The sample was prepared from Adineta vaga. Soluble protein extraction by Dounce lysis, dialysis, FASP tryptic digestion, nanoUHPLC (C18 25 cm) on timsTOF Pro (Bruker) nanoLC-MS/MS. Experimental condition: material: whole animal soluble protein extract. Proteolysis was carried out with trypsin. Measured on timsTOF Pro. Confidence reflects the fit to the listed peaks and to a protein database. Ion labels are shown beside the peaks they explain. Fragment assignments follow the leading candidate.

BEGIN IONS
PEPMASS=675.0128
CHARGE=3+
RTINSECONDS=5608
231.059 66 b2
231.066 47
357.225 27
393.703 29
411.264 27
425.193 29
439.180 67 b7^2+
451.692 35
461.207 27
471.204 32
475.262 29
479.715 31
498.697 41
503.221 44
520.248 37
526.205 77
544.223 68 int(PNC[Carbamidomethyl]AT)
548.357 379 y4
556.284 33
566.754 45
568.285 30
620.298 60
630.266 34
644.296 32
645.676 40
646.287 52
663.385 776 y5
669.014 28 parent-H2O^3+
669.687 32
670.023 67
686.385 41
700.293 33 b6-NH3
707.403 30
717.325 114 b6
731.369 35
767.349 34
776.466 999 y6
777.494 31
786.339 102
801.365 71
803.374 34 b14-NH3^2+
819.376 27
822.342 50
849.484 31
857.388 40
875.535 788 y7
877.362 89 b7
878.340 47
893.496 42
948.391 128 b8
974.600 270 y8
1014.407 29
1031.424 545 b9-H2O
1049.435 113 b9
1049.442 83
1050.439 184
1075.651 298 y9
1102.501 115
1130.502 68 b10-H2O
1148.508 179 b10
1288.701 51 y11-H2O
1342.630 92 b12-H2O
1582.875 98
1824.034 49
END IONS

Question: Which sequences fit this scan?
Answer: DDFKPNC[Carbamidomethyl]ATVVLDFLIR (99%)

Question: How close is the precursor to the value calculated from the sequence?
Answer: The calculated m/z equals 675.0154; accordingly, the error equals -3.9 ppm.